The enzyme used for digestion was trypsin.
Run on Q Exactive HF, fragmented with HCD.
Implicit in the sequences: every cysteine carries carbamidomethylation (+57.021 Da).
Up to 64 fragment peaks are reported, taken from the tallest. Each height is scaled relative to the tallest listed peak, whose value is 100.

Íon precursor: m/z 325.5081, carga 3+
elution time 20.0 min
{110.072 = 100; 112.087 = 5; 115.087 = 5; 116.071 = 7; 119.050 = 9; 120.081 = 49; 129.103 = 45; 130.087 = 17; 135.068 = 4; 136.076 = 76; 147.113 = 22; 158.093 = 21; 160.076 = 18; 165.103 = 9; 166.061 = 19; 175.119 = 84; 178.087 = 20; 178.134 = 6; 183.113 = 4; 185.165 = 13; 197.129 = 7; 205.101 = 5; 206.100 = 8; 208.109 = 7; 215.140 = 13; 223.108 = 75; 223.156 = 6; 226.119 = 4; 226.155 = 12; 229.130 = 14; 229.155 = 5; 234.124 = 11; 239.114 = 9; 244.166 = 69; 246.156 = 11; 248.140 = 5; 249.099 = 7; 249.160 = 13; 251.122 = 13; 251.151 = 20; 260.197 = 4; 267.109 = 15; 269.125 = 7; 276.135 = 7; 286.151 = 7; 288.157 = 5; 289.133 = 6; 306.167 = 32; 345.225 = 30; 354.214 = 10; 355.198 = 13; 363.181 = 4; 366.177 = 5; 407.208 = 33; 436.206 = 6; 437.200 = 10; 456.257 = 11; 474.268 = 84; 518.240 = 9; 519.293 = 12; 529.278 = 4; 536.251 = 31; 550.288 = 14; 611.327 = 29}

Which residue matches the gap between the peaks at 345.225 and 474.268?
The observed gap, 129.043, agrees with the residue mass of glutamate (E), 129.043.

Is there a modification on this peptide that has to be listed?
No, none to report.

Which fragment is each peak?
{"y1": 175.12, "y2": 246.16, "y3": 345.23, "y4": 474.27, "y5": 611.33, "y5++": 306.17, "y1-NH3": 158.09, "y2-NH3": 229.13, "y4-H2O": 456.26, "a2": 223.11, "internal IH-CO": 223.16, "internal HE-CO": 239.11, "internal HE-H2O": 249.10, "internal IH": 251.15, "internal HE": 267.11, "internal HEV": 366.18, "H immonium": 110.07, "R-NH3 immonium": 112.09, "Y immonium": 136.08}

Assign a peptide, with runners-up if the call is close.
SYIHEVAR
Match confidence: 0.99

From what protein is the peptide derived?
Unconventional myosin-Id (Myo1d, Q5SYD0), residues 738 to 745.

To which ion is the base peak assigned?
m/z 110.072 corresponds to H immonium, i.e. the immonium ion of histidine.

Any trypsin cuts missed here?
None were missed.

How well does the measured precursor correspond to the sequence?
Since the calculated m/z is 325.5067, the error works out to +4.4 ppm.